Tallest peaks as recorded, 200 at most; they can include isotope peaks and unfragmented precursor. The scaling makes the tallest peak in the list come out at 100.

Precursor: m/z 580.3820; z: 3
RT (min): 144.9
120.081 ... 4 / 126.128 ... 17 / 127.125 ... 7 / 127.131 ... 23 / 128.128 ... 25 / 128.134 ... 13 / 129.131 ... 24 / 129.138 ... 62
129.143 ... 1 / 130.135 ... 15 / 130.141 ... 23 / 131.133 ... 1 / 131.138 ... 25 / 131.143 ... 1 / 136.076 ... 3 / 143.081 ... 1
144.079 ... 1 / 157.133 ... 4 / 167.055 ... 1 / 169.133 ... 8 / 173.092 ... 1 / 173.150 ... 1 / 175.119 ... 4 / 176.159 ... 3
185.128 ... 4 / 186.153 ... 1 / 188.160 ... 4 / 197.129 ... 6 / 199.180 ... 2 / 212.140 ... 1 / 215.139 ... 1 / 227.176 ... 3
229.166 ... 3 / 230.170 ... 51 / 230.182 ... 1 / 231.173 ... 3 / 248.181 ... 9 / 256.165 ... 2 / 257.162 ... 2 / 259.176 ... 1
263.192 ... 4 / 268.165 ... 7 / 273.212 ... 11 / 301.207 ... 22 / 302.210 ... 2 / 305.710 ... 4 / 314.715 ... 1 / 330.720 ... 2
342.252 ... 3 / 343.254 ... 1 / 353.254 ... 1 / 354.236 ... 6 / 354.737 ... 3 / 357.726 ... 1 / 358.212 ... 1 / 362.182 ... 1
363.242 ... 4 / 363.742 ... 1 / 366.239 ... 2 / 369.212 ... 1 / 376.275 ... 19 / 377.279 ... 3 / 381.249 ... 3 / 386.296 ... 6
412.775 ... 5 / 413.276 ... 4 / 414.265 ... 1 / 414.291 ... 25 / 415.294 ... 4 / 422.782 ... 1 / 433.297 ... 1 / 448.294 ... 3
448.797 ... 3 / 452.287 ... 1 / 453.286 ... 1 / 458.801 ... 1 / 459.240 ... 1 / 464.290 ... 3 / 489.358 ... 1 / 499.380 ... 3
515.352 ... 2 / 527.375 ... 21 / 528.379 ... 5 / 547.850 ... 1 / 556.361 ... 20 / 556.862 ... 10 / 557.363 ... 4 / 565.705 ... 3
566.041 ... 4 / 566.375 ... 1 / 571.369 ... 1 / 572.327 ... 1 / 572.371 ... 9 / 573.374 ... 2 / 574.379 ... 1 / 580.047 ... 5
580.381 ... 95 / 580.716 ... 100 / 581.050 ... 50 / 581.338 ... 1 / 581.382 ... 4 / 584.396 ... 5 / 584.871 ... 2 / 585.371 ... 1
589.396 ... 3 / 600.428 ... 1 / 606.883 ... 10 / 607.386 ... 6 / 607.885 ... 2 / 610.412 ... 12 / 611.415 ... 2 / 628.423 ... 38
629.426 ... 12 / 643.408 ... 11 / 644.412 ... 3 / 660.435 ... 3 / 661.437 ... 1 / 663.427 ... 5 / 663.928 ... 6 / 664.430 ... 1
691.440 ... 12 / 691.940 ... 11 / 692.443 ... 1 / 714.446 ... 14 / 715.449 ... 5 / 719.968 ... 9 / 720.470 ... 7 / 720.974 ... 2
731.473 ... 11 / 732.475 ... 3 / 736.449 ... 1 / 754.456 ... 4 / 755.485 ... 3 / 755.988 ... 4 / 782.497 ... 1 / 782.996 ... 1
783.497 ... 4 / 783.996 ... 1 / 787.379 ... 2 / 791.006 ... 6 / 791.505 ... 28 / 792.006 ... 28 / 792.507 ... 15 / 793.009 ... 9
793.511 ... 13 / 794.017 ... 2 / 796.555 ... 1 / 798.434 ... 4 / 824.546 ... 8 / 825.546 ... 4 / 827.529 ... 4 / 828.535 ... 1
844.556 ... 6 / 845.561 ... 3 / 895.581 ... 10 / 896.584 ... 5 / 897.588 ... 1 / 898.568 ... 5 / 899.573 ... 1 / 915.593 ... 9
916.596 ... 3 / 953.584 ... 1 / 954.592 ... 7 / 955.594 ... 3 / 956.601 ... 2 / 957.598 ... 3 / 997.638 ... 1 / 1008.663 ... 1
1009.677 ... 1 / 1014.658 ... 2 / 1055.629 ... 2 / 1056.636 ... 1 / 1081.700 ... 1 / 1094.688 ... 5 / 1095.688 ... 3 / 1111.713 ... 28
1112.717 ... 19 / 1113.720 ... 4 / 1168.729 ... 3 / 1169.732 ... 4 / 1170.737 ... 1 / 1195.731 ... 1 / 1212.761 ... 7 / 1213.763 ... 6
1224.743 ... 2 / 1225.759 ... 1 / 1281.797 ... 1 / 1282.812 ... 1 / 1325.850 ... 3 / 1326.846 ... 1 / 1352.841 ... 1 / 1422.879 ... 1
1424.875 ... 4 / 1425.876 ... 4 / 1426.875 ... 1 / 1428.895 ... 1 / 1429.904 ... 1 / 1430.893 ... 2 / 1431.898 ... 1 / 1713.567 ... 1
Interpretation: [TMT6plex]-ALLTPVAIAAGRK[TMT6plex], 99%
Modified residues: a TMT 6/10/11-plex tag on the N-terminus and a TMT 6/10/11-plex tag on K13 | Error: +0.4 ppm | Explained intensity: 77% | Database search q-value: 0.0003 | Order not shown by the fragments: G11-R12
Annotation:
y1	376.275
y3	589.396
y4	660.435
y4++	330.720
y5	731.473
y5++	366.239
y6	844.556
y6++	422.782
y7	915.593
y8	1014.658
y9	1111.713
y9++	556.361
y10	1212.761
y10++	606.883
y11	1325.850
y11++	663.427
y12++	719.968
b1	301.207
b2	414.291
b3	527.375
b4	628.423
b6	824.546
b7	895.581
b8	1008.663
y2-NH3	515.352
y3-NH3	572.371
y4-NH3	643.408
y5-NH3	714.446
y5-NH3++	357.726
y6-NH3	827.529
y6-NH3++	414.265
y7-NH3	898.568
y8-NH3	997.638
y9-NH3	1094.688
y9-NH3++	547.850
y10-NH3	1195.731
b4-H2O	610.412
a1	273.212
a2	386.296
a3	499.380
a4	600.428
p+++	580.381
int AA	143.081
int AI-CO	157.133
int PV-CO	169.133
int AI	185.128
int PV	197.129
int LL-CO	199.180
int LT	215.139
int LL	227.176
int AIA	256.165
int PVA	268.165
int TPVA	369.212
int PVAI	381.249
int PVAIA	452.287
whole tag	230.170
reporter ion	126.128
reporter ion	127.125
reporter ion	127.131
reporter ion	128.128
reporter ion	128.134
reporter ion	129.131
reporter ion	129.138
reporter ion	129.143
reporter ion	130.135
reporter ion	130.141
reporter ion	131.133
reporter ion	131.138
reporter ion	131.143
whole tag M+1	231.173
b1 M+1	302.210
y1 M+1	377.279
b2 M+1	415.294
b3 M+1	528.379
y9++ M+1	556.862
y9++ M+2	557.363
y3-NH3 M+1	573.374
y3-NH3 M+2	574.379
p+++ M+1	580.716
p+++ M+2	581.050
p+++ M+3	581.382
y10++ M+1	607.386
y10++ M+2	607.885
b4-H2O M+1	611.415
b4 M+1	629.426
y4-NH3 M+1	644.412
y4 M+1	661.437
y11++ M+1	663.928
y11++ M+2	664.430
y5-NH3 M+1	715.449
y12++ M+1	720.470
y12++ M+2	720.974
y5 M+1	732.475
b6 M+1	825.546
y6-NH3 M+1	828.535
y6 M+1	845.561
b7 M+1	896.584
b7 M+2	897.588
y7-NH3 M+1	899.573
y7 M+1	916.596
y9-NH3 M+1	1095.688
y9 M+1	1112.717
y9 M+2	1113.720
y10 M+1	1213.763
y11 M+1	1326.846

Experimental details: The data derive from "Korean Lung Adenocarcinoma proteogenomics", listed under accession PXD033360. Sample organism: Homo sapiens. Recorded for this sample: material: lung tissue; clinical group: never-smoker lung adenocarcinoma without EGFR or ALK alteration; extract: tryptic peptides, high-pH reversed-phase fraction, global proteome; fraction: 11. Cleavage enzyme: trypsin. Tandem mass spectra were obtained on Q Exactive by means of HCD fragmentation.